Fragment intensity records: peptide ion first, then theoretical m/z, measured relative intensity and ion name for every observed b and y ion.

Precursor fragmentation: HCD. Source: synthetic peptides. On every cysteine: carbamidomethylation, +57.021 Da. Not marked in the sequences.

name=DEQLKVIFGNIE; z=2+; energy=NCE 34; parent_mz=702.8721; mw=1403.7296
148.060 <555> (y1);
245.077 <496> (b2);
261.145 <828> (y2);
373.135 <1000> (b3);
375.187 <36> (y3);
413.737 <14> (b7 2+);
486.219 <391> (b4);
515.782 <23> (b9 2+);
572.803 <24> (b10 2+);
579.277 <93> (y5);
614.314 <89> (b5);
629.346 <86> (b11 2+);
692.361 <26> (y6);
713.383 <429> (b6);
791.430 <9> (y7);
826.467 <377> (b7);
919.525 <72> (y8);
973.535 <114> (b8);
1030.557 <133> (b9);
1032.609 <27> (y9);
1144.600 <232> (b10);
1160.667 <7> (y10)

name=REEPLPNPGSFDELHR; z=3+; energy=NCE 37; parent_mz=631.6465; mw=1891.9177
175.119 <219> (y1);
213.135 <2> (y3 2+);
256.627 <19> (b4 2+);
286.151 <51> (b2);
312.178 <76> (y2);
335.169 <9> (y5 2+);
361.695 <6> (b6 2+);
408.704 <21> (y6 2+);
415.194 <340> (b3);
425.262 <120> (y3);
452.220 <13> (y7 2+);
480.730 <13> (y8 2+);
512.246 <209> (b4);
529.257 <167> (y9 2+);
554.305 <258> (y4);
625.330 <1000> (b5);
669.331 <210> (y5);
722.383 <29> (b6);
816.400 <151> (y6);
836.426 <417> (b7);
903.432 <224> (y7);
960.453 <265> (y8);
990.500 <13> (b9);
1057.506 <386> (y9);
1077.532 <10> (b10);
1171.549 <31> (y10);
1268.602 <19> (y11)

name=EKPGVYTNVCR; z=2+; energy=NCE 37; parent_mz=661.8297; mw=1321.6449
175.119 <120> (y1);
258.145 <70> (b2);
335.150 <53> (y2);
355.198 <21> (b3);
434.218 <60> (y3);
533.261 <239> (y9 2+);
548.261 <124> (y4);
597.308 <38> (y10 2+);
649.309 <350> (y5);
812.372 <692> (y6);
911.440 <202> (y7);
968.462 <555> (y8);
1065.515 <1000> (y9)

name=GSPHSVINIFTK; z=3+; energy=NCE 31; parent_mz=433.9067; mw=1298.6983
145.061 <324> (b2);
147.113 <399> (y1);
248.160 <699> (y2);
254.660 <43> (y4 2+);
311.682 <12> (y5 2+);
379.172 <115> (b4);
395.229 <1000> (y3);
466.204 <145> (b5);
508.313 <357> (y4);
526.780 <39> (b10 2+);
529.803 <241> (y9 2+);
565.273 <371> (b6);
578.330 <121> (y10 2+);
622.356 <677> (y5);
678.357 <131> (b7);
735.440 <128> (y6);
792.400 <152> (b8);
834.508 <47> (y7);
921.540 <252> (y8);
1058.599 <21> (y9)

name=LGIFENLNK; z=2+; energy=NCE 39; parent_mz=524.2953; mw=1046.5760
147.113 <181> (y1);
171.113 <446> (b2);
261.156 <892> (y2);
284.197 <131> (b3);
374.240 <348> (y3);
382.701 <14> (y6 2+);
488.283 <487> (y4);
617.325 <501> (y5);
674.351 <91> (b6);
764.394 <1000> (y6);
877.478 <80> (y7);
934.499 <439> (y8)

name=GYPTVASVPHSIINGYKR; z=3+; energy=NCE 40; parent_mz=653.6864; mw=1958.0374
175.119 <1000> (y1);
221.092 <76> (b2);
466.277 <50> (y3);
523.299 <489> (y4);
544.304 <159> (y9 2+);
592.830 <263> (y10 2+);
637.342 <73> (y5);
642.365 <50> (y11 2+);
750.426 <184> (y6);
863.510 <119> (y7);
950.542 <374> (y8);
951.515 <332> (y17 2+);
1087.601 <82> (y9);
1184.653 <396> (y10)

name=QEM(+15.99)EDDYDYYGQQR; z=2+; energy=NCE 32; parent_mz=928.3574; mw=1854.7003
175.119 <187> (y1);
258.108 <154> (b2);
303.178 <216> (y2);
405.144 <69> (b3);
431.236 <121> (y3);
488.258 <916> (y4);
534.186 <24> (b4);
649.213 <11> (b5);
651.321 <724> (y5);
764.240 <24> (b6);
814.384 <1000> (y6);
929.411 <726> (y7);
1042.331 <12> (b8);
1092.474 <601> (y8);
1207.501 <529> (y9);
1322.528 <436> (y10);
1451.571 <281> (y11);
1598.606 <88> (y12)